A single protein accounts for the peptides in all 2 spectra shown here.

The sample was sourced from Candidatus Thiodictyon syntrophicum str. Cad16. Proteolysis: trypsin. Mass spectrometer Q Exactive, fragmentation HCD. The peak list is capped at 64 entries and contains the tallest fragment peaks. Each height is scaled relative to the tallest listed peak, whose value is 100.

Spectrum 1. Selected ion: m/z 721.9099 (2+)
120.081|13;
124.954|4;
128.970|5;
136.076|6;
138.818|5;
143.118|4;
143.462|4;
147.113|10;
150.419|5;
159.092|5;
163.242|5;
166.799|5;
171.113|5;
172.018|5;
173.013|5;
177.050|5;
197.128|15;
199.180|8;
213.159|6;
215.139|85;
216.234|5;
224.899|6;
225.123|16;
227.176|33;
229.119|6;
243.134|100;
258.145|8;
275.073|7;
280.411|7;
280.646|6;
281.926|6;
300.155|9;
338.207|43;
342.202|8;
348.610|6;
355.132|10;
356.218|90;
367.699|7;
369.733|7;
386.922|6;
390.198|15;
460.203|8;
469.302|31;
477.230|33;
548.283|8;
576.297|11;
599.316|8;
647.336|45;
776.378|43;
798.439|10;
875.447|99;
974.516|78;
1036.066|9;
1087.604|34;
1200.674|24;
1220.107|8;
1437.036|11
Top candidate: EILLVVEAVSNEK
Estimated confidence: very high, 99%
Assigned peaks:
ion	m/z
b2	243.13
y8	875.45
b3	356.22
a2	215.14
y9	974.52
y6	647.34
y7	776.38
b3-H2O	338.21
y10	1087.60
int(IL)	227.18
y4	477.23
b4	469.30
y11	1200.67
b2-H2O	225.12
y3	390.20
y5	576.30
y1	147.11
int(VEA)	300.16
y4-NH3	460.20
y2-H2O	258.15
int(IL-CO)	199.18
int(LV)	213.16
int(VE)	229.12
int(AV)	171.11
int(AV-CO)	143.12

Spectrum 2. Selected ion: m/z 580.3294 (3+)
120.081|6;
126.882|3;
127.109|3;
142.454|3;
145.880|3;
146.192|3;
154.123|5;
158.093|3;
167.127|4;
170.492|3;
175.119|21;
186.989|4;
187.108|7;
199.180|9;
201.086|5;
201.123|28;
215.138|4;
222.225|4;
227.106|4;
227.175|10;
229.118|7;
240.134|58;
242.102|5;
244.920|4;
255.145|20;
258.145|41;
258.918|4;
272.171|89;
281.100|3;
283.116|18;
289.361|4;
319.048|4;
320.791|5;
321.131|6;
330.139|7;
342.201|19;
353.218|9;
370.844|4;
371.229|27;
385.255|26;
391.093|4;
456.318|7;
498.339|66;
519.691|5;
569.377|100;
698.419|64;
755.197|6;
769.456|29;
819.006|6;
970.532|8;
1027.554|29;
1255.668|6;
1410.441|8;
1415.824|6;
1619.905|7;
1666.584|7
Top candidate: GSILLDLGSNAEALIPR
Estimated confidence: very high, 99%
Assigned peaks:
ion	m/z
y5	569.38
y2	272.17
y4	498.34
y6	698.42
b3-H2O	240.13
b3	258.15
y10	1027.55
int(SI)	201.12
b4	371.23
y3	385.26
y1	175.12
y2-NH3	255.15
int(LLD)	342.20
int(IL)	227.18
b4-H2O	353.22
int(IL-CO)	199.18
int(LD)	229.12
int(GSNA)	330.14
y12	1255.67
int(AE)	201.09
y1-NH3	158.09

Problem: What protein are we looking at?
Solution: Transcription termination/antitermination protein NusA (nusA, A0A2K8U6C4).

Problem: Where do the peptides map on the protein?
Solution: EILLVVEAVSNEK (4-16), GSILLDLGSNAEALIPR (153-169).

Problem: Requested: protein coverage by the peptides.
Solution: 6% coverage, from 30 of 502 residues.